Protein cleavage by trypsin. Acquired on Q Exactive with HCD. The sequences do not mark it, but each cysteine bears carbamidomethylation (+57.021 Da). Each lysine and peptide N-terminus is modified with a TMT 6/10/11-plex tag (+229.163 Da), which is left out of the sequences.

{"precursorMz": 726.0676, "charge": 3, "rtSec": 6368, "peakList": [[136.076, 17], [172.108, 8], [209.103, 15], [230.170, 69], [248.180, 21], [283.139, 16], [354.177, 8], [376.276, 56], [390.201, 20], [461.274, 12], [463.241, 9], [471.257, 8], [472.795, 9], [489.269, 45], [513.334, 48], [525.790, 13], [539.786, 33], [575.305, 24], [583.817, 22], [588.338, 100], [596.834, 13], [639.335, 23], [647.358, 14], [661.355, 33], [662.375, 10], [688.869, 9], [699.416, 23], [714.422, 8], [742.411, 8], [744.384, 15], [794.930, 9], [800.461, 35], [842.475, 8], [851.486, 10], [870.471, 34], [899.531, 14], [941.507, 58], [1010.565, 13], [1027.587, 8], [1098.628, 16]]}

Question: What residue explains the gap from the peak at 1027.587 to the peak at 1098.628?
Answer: The observed gap, 71.041, agrees with the residue mass of alanine (A), 71.037.

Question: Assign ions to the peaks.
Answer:
376.276: y(1)+
513.334: y(2)+
699.416: y(3)+
800.461: y(4)+
899.531: y(5)+
1027.587: y(6)+
1098.628: y(7)+
794.930: y(12)++
390.201: b(1)+
489.269: b(2)+
588.338: b(3)+
742.411: b(5)+
870.471: b(6)+
941.507: b(7)+
539.786: b(8)++
575.305: b(9)++
639.335: b(10)++
688.869: b(11)++
1010.565: y(6)-NH3+
471.257: b(2)-H2O+
461.274: a(2)+
714.422: a(5)+
842.475: a(6)+
209.103: internal-AH
283.139: internal-PGQ
354.177: internal-PGQA
230.170: tag ion

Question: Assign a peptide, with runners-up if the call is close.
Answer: CVVPGQAHAQVTWHK
How sure: 99%

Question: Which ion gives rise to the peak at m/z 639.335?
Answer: The ion at m/z 639.335 is b(10)++, corresponding to the first 10 residues (CVVPGQAHAQ), charge 2+.

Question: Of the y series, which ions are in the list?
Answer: y1, y2, y3, y4, y5, y6, y7 and y12.

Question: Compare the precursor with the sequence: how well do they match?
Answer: Referenced to the computed m/z of 726.0665, the error is +1.5 ppm.

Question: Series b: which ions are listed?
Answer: b1, b2, b3, b5, b6, b7, b8, b9, b10 and b11.